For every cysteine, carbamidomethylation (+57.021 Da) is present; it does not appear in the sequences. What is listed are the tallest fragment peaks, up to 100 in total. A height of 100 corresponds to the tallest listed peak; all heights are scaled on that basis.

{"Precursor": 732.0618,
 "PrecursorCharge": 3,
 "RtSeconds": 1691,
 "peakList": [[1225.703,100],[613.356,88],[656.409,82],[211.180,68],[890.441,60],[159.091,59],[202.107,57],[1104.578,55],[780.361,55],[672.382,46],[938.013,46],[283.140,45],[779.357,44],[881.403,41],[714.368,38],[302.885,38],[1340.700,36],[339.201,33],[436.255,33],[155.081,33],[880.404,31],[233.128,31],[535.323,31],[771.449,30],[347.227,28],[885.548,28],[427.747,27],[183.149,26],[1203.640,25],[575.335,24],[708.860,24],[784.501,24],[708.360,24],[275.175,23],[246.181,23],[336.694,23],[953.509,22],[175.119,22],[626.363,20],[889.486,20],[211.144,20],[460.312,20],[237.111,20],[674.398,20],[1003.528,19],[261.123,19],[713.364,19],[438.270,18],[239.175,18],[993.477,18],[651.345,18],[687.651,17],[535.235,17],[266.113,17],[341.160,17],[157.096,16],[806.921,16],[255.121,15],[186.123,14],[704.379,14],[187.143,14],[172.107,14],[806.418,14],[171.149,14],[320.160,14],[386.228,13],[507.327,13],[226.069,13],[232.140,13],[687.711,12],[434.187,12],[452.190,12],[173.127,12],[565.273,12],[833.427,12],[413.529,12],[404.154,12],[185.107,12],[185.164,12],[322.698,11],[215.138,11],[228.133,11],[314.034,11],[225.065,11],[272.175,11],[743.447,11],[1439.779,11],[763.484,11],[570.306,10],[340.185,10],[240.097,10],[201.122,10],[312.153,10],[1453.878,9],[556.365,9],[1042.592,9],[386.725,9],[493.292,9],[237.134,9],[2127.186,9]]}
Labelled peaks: 157.096 (b2), 246.181 (y2), 320.160 (b3), 347.227 (y3), 460.312 (y4), 575.335 (y5), 672.382 (b13-H2O(2+)), 704.379 (y6), 833.427 (y7), 889.486 (y16(2+)), 890.441 (y8), 938.013 (y17(2+)), 1003.528 (y9), 1104.578 (y10), 1203.640 (y11), 1340.700 (y12), 1439.779 (y13)
Sequences that fit:
1) GVYPPIQVHVTLGEEDLTVK - 0.99
Mods: none
Cleavages seen: 15 of 19
Protein: [Pyruvate dehydrogenase (acetyl-transferring)] kinase isozyme 1, mitochondrial (Pdk1, Q8BFP9)
Residues: 294-313
Species: Mus musculus
Measured neutral mass: 2193.164 Da

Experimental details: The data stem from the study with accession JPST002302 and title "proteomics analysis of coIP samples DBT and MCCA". Species sampled: Mus musculus. Proteolysis was carried out with trypsin. The measurements used Q Exactive as the mass spectrometer and HCD for fragmentation.